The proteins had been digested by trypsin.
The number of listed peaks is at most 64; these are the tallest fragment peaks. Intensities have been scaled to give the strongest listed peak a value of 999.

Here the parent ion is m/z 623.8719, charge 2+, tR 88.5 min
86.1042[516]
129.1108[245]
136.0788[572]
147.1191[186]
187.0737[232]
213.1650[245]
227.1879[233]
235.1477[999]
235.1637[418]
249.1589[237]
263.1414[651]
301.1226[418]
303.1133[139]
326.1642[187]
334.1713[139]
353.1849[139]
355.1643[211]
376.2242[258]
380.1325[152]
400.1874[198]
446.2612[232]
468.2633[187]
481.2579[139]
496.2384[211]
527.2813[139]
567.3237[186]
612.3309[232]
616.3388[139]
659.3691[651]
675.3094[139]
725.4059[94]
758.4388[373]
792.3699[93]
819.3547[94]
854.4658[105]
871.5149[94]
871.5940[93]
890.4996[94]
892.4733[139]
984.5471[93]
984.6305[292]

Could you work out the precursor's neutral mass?
1245.729 Da, from (m/z − 1.00728) × 2.

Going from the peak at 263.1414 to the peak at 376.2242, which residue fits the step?
Gap of 113.0828 observed, consistent with residue mass 113.0841 for leucine or isoleucine (L/I).

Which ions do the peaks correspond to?
  446.2612 y4+
  659.3691 y6+
  758.4388 y7+
  871.5149 y8+
  984.6305 y9+
  263.1414 b2+
  376.2242 b3+
  235.1477 a2+
  400.1874 internal VNGE

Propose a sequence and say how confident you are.
VYLIVVNGEIK
Assignment confidence: near certain, 99%